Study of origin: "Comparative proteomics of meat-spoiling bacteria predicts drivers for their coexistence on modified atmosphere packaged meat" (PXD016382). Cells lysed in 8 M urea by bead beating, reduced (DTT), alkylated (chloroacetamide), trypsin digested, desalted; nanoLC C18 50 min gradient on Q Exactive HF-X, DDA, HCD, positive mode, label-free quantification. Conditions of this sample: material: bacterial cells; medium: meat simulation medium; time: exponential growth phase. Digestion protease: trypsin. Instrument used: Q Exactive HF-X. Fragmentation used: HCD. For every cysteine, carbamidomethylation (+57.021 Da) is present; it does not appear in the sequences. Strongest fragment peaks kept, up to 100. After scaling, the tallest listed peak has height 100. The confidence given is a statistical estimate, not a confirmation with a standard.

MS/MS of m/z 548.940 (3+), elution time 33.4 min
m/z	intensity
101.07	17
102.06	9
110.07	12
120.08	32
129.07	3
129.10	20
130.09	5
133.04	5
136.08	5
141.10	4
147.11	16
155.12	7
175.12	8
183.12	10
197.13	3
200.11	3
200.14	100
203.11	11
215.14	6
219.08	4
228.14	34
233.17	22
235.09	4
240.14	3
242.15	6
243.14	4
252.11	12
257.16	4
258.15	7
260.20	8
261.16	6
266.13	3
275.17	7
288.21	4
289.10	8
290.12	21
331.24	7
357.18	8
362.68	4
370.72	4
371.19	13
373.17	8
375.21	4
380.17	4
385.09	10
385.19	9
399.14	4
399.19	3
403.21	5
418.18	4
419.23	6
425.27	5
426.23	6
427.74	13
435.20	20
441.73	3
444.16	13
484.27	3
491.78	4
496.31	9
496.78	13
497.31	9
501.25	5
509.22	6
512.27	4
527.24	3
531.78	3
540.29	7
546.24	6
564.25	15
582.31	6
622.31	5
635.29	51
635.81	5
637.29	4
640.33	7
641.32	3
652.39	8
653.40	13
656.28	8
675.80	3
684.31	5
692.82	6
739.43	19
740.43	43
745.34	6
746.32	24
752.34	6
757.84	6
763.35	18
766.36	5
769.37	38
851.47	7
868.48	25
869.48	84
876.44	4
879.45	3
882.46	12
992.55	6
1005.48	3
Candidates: {"LFNHQELQAECQK": "99%"}
PTMs: only the fixed ones
Chemical formula: C70H109N21O23S
Calculated mass: 1643.7726 Da
Bonds covered: 12 of 12
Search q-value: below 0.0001
From protein: Chromosome partition protein Smc (smc, A0A7Z8CXQ5)
Residues: 452-464
Protein's organism: Carnobacterium divergens
Measured neutral mass: 1643.798 Da
Annotated peaks: 101.07 is Imm-Q | 102.06 is Imm-E | 110.07 is Imm-H | 120.08 is Imm-F | 129.10 is y1-H2O | 130.09 is y1-NH3 | 133.04 is Imm-C(cam) | 147.11 is y1 | 233.17 is a2 | 257.16 is y2-H2O | 258.15 is y2-NH3 | 261.16 is b2 | 275.17 is y2 | 373.17 is y6-H2O^2 | 380.17 is internal NHQ | 385.19 is b6^2 | 418.18 is y3-NH3 | 435.20 is y3 | 441.73 is b7^2 | 484.27 is a4 | 509.22 is internal NHQE | 512.27 is b4 | 527.24 is internal FNHQ | 546.24 is y4-H2O | 564.25 is y4 | 635.29 is y5 | 635.81 is y10^2 | 640.33 is b5 | 684.31 is y11-NH3^2 | 692.82 is y11^2 | 745.34 is y6-H2O | 746.32 is y6-NH3 | 752.34 is b6-NH3 | 757.84 is y12-NH3^2 | 763.35 is y6 | 766.36 is y12^2 | 769.37 is b6 | 876.44 is y7 | 882.46 is b7 | 1005.48 is y8
Looks chimeric with: NIESGVAHIR (2+), giving 175.12 is y1 | 228.14 is b2 | 288.21 is y2 | 357.18 is b3 | 652.39 is y6 | 739.43 is y7 | 868.48 is y8